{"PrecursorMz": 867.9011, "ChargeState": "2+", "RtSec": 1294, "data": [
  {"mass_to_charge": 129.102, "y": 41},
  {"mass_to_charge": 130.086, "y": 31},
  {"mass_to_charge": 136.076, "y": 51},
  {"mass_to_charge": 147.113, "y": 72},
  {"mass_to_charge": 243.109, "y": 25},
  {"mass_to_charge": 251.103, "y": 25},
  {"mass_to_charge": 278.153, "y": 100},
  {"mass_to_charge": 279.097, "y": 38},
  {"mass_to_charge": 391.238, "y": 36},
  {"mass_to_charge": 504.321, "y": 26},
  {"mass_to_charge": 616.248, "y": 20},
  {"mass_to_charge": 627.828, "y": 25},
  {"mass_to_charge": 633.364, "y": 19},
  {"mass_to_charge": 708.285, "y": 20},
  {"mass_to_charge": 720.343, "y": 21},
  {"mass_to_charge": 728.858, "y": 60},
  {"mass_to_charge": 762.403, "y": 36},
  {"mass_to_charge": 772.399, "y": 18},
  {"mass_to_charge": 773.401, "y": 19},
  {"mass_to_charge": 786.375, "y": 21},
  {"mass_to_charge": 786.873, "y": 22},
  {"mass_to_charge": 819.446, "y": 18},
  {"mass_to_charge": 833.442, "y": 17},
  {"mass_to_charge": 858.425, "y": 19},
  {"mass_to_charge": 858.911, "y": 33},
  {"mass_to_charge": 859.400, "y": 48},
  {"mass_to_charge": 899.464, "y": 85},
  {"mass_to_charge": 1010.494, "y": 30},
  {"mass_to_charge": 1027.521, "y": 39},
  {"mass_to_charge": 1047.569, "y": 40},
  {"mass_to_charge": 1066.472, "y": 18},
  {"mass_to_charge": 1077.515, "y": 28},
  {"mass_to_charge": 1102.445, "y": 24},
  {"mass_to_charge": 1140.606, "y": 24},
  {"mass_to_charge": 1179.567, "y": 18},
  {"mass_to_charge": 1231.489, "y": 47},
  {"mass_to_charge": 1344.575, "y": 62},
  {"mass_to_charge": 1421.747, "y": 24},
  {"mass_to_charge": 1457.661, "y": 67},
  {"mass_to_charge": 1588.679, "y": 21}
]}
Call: YDSDNLQHEELLMK 0.99
Modifications: none
Chemical formula: C74H115N19O27S
Theoretical neutral mass: 1733.7931 Da
Precursor mass error: -3.1 ppm
Matched intensity: 80%
Backbone bonds with an ion: 12 of 13
Source protein: ELMO domain-containing protein 2 (ELMOD2, Q8IZ81)
Observed mass: 1733.788 Da
Order not shown by the fragments: S3-D4
Ions assigned: 129.102: y1-H2O, 130.086: y1-NH3, 136.076: imm. Y, 147.113: y1, 251.103: a2, 278.153: y2, 279.097: b2, 391.238: y3, 504.321: y4, 616.248: b10++, 627.828: y10++, 633.364: y5, 708.285: b6, 720.343: y12-NH3++, 728.858: y12++, 762.403: y6, 786.375: y13++, 786.873: y13++ M+1, 859.400: precursor-NH3++, 899.464: y7, 1010.494: y8-NH3, 1027.521: y8, 1102.445: b9, 1140.606: y9, 1231.489: b10, 1344.575: b11, 1457.661: b12, 1588.679: b13

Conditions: Organism of origin: Homo sapiens. Experimental condition: run type: fraction series; strain: Hep3B; material: cells; health: hepatocellular carcinoma; method: Q Exactive, data-dependent LC-MS/MS; fraction: fraction 21. Fragmentation mode: HCD.